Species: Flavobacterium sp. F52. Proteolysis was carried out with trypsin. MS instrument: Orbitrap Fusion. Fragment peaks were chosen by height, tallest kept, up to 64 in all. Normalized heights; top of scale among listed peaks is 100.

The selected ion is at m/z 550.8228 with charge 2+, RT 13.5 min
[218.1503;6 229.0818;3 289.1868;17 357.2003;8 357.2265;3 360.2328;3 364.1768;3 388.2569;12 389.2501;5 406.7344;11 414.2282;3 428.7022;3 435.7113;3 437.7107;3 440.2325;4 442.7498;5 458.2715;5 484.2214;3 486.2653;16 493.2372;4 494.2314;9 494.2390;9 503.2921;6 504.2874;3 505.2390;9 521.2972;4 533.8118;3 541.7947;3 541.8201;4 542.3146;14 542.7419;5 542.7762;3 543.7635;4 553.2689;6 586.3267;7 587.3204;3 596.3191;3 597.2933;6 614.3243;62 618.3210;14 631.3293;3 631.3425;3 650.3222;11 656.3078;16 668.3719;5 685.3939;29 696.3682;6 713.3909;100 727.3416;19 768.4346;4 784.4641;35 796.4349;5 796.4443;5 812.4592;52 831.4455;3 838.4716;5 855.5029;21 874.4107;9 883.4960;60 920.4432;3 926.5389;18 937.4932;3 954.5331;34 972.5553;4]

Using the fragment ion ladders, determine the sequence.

With m/z 550.8228 and charge 2+, the precursor has a neutral mass of 1099.631 Da.

y ions in order from the C-terminus, measured from water plus a proton (19.018):
y2 218.1503: +199.1325 = possibly A + K (order not shown)
y3 289.1868: +71.0365 = A
y4 388.2569: +99.0701 = V
y ion 831.4455: +443.1886 = residues not identified by this step
Intact peptide (MH+) less the final y ion: 269.19 = possibly L/I + R (order not shown)

The b series is read from the N-terminus and starts from a proton (1.007):
b ion 357.2265: +356.2192 = residues not identified by this step
b ion 486.2653: +129.0388 = E
b ion 614.3243: +128.0590 = Q
b ion 713.3909: +99.0666 = V
b ion 812.4592: +99.0683 = V
b ion 883.4960: +71.0368 = A
b ion 954.5331: +71.0371 = A
From the final b ion to the full peptide (MH+, water subtracted): 128.09 = K

The complement of y 831.4455 lies 87.03 from b 357.2265: S

Result: <gap 269.19>SEQVVAAK, incomplete where a mass is shown.

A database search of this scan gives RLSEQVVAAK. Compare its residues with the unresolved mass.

RL accounts for the 269.19 gap (calc. 269.185).
Calculated mass 1099.635 Da; observed 1099.631 Da.

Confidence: 99%
Marked peaks: y2 218.1503, y3 289.1868, b6 2+ 357.2003, b3 357.2265, y4 388.2569, b7 2+ 406.7344, a4 458.2715, b4 486.2653, p-H2O 2+ 541.8201, p-NH3 2+ 542.3146, a5 586.3267, b5-H2O 596.3191, b5-NH3 597.2933, b5 614.3243, a6 685.3939, b6-NH3 696.3682, b6 713.3909, a7 784.4641, b7 812.4592, y8 831.4455, a8 855.5029, b8 883.4960, y9-H2O 926.5389, b9 954.5331